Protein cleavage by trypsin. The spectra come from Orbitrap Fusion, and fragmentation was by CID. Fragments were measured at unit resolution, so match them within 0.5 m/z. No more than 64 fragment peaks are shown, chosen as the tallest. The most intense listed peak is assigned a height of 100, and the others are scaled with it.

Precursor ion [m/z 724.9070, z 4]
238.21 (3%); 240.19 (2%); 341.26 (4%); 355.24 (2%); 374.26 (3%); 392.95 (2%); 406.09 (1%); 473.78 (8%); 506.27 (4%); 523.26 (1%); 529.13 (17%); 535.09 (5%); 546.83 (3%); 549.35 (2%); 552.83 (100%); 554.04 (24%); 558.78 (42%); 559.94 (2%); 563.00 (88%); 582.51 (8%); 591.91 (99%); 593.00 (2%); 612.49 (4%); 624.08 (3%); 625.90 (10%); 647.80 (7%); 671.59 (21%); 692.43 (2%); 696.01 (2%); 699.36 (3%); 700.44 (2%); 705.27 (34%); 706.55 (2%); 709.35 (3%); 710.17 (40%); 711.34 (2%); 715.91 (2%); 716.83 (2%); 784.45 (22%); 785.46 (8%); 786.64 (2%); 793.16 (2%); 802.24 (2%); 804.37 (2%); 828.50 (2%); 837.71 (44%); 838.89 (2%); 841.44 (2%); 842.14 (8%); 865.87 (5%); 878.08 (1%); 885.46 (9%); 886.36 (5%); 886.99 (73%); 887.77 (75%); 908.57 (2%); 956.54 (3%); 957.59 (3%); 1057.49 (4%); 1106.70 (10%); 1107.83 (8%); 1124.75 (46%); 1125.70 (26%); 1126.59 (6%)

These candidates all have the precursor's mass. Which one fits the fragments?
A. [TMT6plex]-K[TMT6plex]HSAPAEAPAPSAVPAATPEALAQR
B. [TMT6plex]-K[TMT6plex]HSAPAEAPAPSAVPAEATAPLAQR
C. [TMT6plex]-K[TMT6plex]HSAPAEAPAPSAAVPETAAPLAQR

Which one? A, [TMT6plex]-K[TMT6plex]HSAPAEAPAPSAVPAATPEALAQR. For the b and y ions, the match counts are 28 for A, 22 for B and 18 for C.

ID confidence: almost certain, 99%
Matched peaks: 374.26: y3, 784.45: y7, 392.95: y7 2+, 885.46: y8, 956.54: y9, 1124.75: y11, 563.00: y11 2+, 612.49: y12 2+, 625.90: b8 2+, 710.17: b10 2+, 837.71: b13 2+, 886.99: b14 2+, 591.91: b14 3+, 671.59: b17 3+, 705.27: b18 3+, 842.14: b22 3+, 1106.70: y11-H2O, 706.55: b2-H2O, 558.78: b13 3+ or y5, 785.46: y7 isotope, 886.36: y8 isotope, 1107.83: y11-H2O isotope, 1125.70: y11 isotope